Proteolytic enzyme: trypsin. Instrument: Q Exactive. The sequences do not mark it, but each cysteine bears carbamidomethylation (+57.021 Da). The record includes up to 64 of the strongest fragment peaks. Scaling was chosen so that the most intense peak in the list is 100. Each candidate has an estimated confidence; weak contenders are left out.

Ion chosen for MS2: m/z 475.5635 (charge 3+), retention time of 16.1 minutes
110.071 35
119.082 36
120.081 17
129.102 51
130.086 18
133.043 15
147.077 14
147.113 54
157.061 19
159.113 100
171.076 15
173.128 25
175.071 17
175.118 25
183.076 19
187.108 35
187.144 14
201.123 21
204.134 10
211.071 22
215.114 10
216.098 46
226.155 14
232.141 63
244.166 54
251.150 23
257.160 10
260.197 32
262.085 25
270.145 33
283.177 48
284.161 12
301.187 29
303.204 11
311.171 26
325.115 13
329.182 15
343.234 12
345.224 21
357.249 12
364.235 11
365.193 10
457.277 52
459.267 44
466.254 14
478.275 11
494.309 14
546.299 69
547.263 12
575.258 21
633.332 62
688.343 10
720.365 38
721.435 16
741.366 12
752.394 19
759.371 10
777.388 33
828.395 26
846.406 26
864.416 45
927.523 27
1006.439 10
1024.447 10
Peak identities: 159.11 (a2); 546.30 (y5); 232.14 (y2); 633.33 (y6); 864.42 (y9); 459.27 (y4); 720.37 (y7); 187.11 (b2); 777.39 (y8); 846.41 (y9-H2O); 175.12 (y1); 345.22 (y3); 133.04 (immonium C(cam)); 1006.44 (y10-H2O); 215.11 (y2-NH3); 1024.45 (y10); 759.37 (y8-H2O)
ID: VSITCSGSSSNIGR [secure]
Modifications: only the fixed ones
Chemical formula: C55H97N19O23S
Theoretical neutral mass: 1423.6725 Da
Explained intensity: 37%
Bonds covered: 11 of 13
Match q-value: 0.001
Observed mass: 1423.669 Da
Residues whose order the peaks leave open: V1-S2, I3-T4